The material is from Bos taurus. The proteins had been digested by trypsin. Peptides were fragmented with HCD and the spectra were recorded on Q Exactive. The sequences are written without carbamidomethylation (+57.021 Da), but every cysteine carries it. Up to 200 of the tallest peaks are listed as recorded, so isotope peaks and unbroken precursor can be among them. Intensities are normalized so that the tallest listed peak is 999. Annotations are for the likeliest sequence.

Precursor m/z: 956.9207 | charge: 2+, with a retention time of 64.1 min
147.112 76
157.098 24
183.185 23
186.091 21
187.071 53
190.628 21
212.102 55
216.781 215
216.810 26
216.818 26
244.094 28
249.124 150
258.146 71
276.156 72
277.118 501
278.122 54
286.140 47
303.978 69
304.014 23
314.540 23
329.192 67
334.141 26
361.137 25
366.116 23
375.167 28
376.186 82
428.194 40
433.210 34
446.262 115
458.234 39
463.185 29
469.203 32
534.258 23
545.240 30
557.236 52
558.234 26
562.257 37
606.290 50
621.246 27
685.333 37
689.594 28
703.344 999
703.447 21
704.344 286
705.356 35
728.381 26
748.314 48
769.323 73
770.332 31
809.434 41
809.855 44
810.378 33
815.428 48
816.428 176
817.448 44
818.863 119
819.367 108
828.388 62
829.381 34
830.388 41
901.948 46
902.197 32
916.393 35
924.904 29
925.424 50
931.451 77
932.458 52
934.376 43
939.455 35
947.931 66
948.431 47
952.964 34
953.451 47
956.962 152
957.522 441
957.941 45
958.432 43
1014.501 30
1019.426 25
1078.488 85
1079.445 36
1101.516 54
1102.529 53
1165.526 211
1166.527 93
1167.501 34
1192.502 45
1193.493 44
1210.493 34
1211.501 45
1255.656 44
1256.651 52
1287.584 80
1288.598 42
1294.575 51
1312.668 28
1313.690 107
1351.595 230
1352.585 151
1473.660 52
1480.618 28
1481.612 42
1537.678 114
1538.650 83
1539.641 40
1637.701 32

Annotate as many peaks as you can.
147.112 y1 +K | 276.156 y2 +E | 446.262 y4 +GL | 606.290 y5 +C | 703.344 y6 +P | 816.428 y7 +L | 931.451 y8 +D | 1078.488 y9 +M(ox) | 1165.526 y10 +S | 1294.575 y11 +E | 1351.595 y12 +G | 1480.618 y13 +E | 1537.678 y14 +G | 769.323 y14^2 | 818.863 y15^2 +V | 277.118 b2 +FE | 376.186 b3 +V | 433.210 b4 +G | 562.257 b5 +E | 748.314 b7 +GE | 1210.493 b11 | 1637.701 b15 | 258.146 y2-H2O | 685.333 y6-H2O | 1287.584 y12-CH4SO | 1473.660 y14-CH4SO | 809.855 y15-H2O^2 | 1192.502 b11-H2O | 249.124 a2 | 534.258 a5 | 947.931 p-H2O^2 | 157.098 internal VG | 187.071 internal GE | 244.094 internal GEG | 286.140 internal EVG | 428.194 internal LPCG | 463.185 internal SM(ox)DL | 557.236 internal PCGLE | 278.122 b2 isotope | 704.344 y6 isotope | 819.367 y15^2 isotope | 932.458 y8 isotope | 948.431 p-H2O^2 isotope | 1166.527 y10 isotope | 1211.501 b11 isotope | 1288.598 y12-CH4SO isotope | 1481.612 y13 isotope

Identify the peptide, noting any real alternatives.
FEVGEGESM(ox)DLPCGLEK
P(correct): 0.99

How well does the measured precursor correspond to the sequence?
From the calculated m/z, 956.9188, an error of +2.0 ppm follows.

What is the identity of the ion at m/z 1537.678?
At m/z 1537.678: y14, corresponding to the last 14 residues (GEGESMDLPCGLEK), charge 1+.

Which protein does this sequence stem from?
Peptidyl-prolyl cis-trans isomerase FKBP4 (FKBP4, Q9TRY0), residues 190 to 206.

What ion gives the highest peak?
m/z 703.344 is y6: the last 6 residues (PCGLEK), charge 1+.